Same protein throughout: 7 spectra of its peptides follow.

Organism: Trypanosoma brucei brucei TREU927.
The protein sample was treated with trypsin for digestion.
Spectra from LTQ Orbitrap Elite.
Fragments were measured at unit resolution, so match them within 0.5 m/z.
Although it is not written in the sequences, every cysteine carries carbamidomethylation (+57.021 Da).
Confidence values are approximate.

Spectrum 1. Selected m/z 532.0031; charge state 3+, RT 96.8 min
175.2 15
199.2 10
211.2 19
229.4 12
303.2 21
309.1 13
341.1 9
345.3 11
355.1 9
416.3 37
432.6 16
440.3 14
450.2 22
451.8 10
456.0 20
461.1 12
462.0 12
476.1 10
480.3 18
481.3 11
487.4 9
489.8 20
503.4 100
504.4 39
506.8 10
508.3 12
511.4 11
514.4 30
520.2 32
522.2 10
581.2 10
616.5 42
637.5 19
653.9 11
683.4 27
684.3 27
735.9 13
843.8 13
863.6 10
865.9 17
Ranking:
* EVPTVLILLLSLQR - 0.99
Peak labels:
175.2: y1
303.2: y2
416.3: y3
503.4: y4
616.5: y5
683.4: y12 2+
489.8: b9 2+
211.2: b2-H2O
508.3: b5-H2O
581.2: b11-H2O 2+
637.5: b12-H2O 2+
504.4: y4 M+1

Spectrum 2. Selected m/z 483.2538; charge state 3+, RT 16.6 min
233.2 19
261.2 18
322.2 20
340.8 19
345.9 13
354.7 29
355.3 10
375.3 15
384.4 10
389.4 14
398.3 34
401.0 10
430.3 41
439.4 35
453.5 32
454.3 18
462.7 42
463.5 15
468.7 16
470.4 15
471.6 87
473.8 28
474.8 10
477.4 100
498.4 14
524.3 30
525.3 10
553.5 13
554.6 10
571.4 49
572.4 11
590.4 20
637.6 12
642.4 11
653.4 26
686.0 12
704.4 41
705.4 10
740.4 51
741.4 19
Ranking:
* RSILTHSEAMFR - 0.99
Peak labels:
322.2: y2
524.3: y4
653.4: y5
740.4: y6
439.4: y7 2+
470.4: b4
571.4: b5
354.7: b6 2+
398.3: b7 2+
462.7: b8 2+
498.4: b9 2+
345.9: b6-H2O 2+
389.4: b7-H2O 2+
637.6: b11 2+ or y11-H2O 2+
477.4: p-H2O 3+
525.3: y4 M+1
572.4: b5 M+1
741.4: y6 M+1

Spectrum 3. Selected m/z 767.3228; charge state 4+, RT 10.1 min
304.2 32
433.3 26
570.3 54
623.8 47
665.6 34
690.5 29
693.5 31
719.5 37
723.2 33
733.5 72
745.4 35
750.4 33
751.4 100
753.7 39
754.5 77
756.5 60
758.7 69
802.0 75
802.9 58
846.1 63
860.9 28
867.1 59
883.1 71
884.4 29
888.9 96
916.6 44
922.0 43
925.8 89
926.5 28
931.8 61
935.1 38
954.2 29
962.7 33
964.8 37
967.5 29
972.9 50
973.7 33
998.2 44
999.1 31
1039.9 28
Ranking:
* CNQEEIHSAEHETGDEGATSQSVHEER - 0.99
Peak labels:
304.2: y2
433.3: y3
570.3: y4
756.5: y6
884.4: y7
723.2: y13 2+
751.4: y14 2+
802.0: y15 2+
935.1: y17 2+
623.8: y17 3+
690.5: y19 3+
719.5: y20 3+
888.9: y24 3+
962.7: b17 2+
998.2: b18 2+
922.0: b25 3+
954.2: b17-NH3 2+ or y8-NH3
1039.9: b19-NH3 2+ or b19-H2O 2+

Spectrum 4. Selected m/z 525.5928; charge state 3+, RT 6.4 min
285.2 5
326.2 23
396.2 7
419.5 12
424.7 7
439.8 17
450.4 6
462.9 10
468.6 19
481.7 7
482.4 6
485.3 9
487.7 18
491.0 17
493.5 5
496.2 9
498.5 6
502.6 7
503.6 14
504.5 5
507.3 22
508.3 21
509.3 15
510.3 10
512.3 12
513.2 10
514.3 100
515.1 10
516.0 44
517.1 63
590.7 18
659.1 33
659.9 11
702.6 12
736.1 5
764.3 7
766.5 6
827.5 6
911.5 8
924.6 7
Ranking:
* NGSHGVSVADSNFKR - 0.99
Peak labels:
450.4: y3
326.2: y5 2+
766.5: y6
419.5: y7 2+
512.3: y9 2+
590.7: y11 2+
659.1: y12 2+
439.8: y12 3+
702.6: y13 2+
487.7: y14 3+
396.2: b4
924.6: b10
462.9: b10 2+
285.2: y2-H2O
468.6: y8 2+ or y13 3+

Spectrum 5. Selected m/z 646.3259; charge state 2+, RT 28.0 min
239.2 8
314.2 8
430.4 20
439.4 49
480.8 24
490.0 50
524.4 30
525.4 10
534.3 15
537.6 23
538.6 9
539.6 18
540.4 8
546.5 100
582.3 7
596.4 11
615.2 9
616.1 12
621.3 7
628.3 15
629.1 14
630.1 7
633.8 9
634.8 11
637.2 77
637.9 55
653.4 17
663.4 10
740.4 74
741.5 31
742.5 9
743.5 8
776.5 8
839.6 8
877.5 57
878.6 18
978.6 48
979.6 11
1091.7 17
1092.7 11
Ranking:
* SILTHSEAMFR - 0.99
Peak labels:
524.4: y4
653.4: y5
740.4: y6
877.5: y7
439.4: y7 2+
978.6: y8
490.0: y8 2+
1091.7: y9
546.5: y9 2+
314.2: b3
839.6: b8
430.4: y7-H2O 2+
480.8: y8-H2O 2+
537.6: y9-H2O 2+
534.3: b5-H2O
621.3: b6-H2O
637.2: p-H2O 2+
525.4: y4 M+1
741.5: y6 M+1
878.6: y7 M+1
979.6: y8 M+1
1092.7: y9 M+1

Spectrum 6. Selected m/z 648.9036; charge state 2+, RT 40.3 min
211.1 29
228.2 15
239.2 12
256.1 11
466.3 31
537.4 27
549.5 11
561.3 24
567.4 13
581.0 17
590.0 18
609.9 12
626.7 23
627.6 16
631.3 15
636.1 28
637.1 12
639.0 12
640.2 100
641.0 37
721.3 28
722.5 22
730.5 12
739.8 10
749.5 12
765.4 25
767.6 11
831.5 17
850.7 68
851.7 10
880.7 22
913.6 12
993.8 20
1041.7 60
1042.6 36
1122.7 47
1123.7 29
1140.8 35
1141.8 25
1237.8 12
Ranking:
* RVPITLSLLER - 0.99
Peak labels:
730.5: y6
831.5: y7
1041.7: y9
1140.8: y10
256.1: b2
466.3: b4
567.4: b5
767.6: b7
880.7: b8
993.8: b9
1122.7: b10
239.2: b2-NH3
549.5: b5-H2O
749.5: b7-H2O
228.2: a2
640.2: p-H2O 2+
1042.6: y9 M+1
1141.8: y10 M+1

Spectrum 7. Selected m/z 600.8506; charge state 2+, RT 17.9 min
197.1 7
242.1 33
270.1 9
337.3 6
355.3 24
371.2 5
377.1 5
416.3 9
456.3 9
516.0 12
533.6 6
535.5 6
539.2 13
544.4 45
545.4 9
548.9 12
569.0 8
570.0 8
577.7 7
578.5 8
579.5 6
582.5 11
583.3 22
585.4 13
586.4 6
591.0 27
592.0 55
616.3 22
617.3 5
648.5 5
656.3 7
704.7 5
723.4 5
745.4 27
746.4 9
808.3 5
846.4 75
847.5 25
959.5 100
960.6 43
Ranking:
* LKLTEAEAAVR - 0.99
Peak labels:
416.3: y4
545.4: y5
616.3: y6
745.4: y7
846.4: y8
959.5: y9
544.4: y10 2+
242.1: b2
355.3: b3
456.3: b4
585.4: b5
656.3: b6
337.3: b3-H2O
592.0: p-H2O 2+
586.4: b5 M+1
617.3: y6 M+1
746.4: y7 M+1
847.5: y8 M+1
960.6: y9 M+1

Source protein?
Uncharacterized protein (Tb10.6k15.1050, Q38A40).

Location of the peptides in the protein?
NGSHGVSVADSNFKR (32-46), RVPITLSLLER (59-69), RSILTHSEAMFR (146-157), SILTHSEAMFR (147-157), LKLTEAEAAVR (182-192), EVPTVLILLLSLQR (260-273), CNQEEIHSAEHETGDEGATSQSVHEER (306-332).

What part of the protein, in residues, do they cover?
They account for 90 of the protein's 855 residues (11%).